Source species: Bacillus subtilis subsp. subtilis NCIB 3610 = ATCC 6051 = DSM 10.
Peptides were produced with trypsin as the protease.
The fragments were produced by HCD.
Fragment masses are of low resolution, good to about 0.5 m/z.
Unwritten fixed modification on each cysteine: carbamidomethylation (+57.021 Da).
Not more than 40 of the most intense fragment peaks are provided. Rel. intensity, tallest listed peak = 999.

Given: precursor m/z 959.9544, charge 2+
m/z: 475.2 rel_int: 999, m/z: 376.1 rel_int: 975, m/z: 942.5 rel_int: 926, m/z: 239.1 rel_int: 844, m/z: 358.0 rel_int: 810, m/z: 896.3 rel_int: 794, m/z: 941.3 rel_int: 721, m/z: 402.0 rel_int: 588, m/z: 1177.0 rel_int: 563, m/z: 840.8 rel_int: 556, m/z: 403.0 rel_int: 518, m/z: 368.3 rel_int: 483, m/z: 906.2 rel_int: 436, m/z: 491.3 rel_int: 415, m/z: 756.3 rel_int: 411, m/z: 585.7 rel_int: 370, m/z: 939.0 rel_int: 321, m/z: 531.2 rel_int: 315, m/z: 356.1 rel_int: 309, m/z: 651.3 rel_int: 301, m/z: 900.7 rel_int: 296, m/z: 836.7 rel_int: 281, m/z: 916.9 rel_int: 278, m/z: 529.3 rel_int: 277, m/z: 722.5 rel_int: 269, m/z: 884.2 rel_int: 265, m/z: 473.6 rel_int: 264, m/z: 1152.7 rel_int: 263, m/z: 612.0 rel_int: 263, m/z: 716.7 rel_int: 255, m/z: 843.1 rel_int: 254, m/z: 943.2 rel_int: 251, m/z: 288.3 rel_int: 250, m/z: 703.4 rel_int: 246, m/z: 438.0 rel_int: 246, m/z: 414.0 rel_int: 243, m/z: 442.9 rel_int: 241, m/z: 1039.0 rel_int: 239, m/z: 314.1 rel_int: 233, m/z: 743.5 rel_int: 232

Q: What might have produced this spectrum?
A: THHVHMYEQGNPAIER (prob. 0.99)

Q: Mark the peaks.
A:
ion	m/z
b2+	239.1
b3-H2O+	358.0
b3+	376.1
y8++	442.9
b4+	475.2
b5+	612.0
y7+	756.3
y14++	840.8
y8+	884.2
b7+	906.2